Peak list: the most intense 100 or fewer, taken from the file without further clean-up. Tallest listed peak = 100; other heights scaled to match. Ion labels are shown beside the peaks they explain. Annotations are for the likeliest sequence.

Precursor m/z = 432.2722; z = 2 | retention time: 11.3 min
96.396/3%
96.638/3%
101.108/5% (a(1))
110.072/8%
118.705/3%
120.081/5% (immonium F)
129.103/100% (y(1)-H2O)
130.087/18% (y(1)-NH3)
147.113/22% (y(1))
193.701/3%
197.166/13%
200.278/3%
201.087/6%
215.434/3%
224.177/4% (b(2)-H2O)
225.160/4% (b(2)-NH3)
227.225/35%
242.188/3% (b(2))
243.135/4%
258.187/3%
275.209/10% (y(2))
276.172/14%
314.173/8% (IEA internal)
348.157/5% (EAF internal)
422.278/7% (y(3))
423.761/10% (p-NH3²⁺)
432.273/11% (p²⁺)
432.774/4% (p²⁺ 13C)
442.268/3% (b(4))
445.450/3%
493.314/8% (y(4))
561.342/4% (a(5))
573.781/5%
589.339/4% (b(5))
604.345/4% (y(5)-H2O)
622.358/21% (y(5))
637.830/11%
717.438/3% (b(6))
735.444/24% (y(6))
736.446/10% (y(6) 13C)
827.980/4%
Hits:
#1 KIEAFKK (99%)
PTMs: none | Chemical formula: C41H70N10O10 | Explained intensity: 71% | Cleavages seen: 6 of 6 | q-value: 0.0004 | Protein's organism: Danio rerio | Measured neutral mass: 862.530 Da | Stretches of unproven order: none

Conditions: In terms of species, the sample is from Danio rerio. The enzyme used for digestion was trypsin. Fragment ions were generated by HCD.